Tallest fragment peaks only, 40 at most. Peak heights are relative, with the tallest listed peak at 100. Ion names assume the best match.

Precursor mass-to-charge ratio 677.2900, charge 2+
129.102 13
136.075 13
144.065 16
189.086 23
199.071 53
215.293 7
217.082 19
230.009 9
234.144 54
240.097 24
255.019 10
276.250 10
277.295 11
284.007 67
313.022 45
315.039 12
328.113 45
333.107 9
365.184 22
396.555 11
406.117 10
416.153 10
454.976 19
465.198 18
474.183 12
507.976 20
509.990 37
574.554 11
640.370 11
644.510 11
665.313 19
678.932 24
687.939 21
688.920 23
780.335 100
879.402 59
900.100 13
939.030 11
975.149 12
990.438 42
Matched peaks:
129.10 y1-H2O
189.09 a2
199.07 b2-H2O
217.08 b2
234.14 y2
328.11 b3-H2O
365.18 y3
416.15 int. DNW
474.18 b4
665.31 y5
780.34 y6
879.40 y7
990.44 y8-NH3
Call: DTEQVDNWMSK via the M+1 peak, 0.90
Modified residues: none
Theoretical neutral mass: 1351.5714 Da
Species: Homo sapiens
Measured neutral mass: 1352.565 Da (M+1 peak)
Order not fixed by the main ion series: D1-T2, E3-Q4, N7-W8, S10-K11

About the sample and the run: Sample origin: Homo sapiens. Enzyme used for proteolysis: trypsin. Fragmented by HCD.